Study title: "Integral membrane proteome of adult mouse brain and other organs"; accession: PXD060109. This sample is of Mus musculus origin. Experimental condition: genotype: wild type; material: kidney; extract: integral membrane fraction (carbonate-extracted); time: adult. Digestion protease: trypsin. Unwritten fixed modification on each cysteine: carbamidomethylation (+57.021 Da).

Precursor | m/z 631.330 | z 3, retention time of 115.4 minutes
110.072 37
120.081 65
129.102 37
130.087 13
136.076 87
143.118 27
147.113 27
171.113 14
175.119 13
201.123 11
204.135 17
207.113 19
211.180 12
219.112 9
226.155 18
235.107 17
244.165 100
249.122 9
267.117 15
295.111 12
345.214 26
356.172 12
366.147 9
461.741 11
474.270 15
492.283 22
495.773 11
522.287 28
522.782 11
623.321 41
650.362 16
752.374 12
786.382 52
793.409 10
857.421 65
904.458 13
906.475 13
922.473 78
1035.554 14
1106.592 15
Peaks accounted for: 147.113 y1 | 244.165 y2 | 345.214 y3 | 492.283 y4 | 623.321 y5 | 786.382 y6 | 857.421 y7 | 171.113 b2 | 650.362 b7 | 922.473 b10 | 461.741 b10²⁺ | 1035.554 b11 | 1106.592 b12 | 129.102 y1-H2O | 130.087 y1-NH3 | 226.155 y2-H2O | 474.270 y4-H2O | 904.458 b10-H2O | 143.118 a2 | 207.113 internal-AY-CO | 235.107 internal-AY | 249.122 internal-FT | 267.117 internal-YM-CO | 295.111 internal-YM | 366.147 internal-AYM | 110.072 imm H | 120.081 imm F | 136.076 imm Y
Hits:
1. GLTLHGATNGLAYMFTPK: 99%
Modifications: none; Formula: C86H134N22O24S; Monoisotopic mass: 1890.9662 Da; Bonds covered: 10 of 17; From protein: Sodium- and chloride-dependent transporter XTRP3B (Slc6a20b, O88575); Precursor neutral mass: 1890.968 Da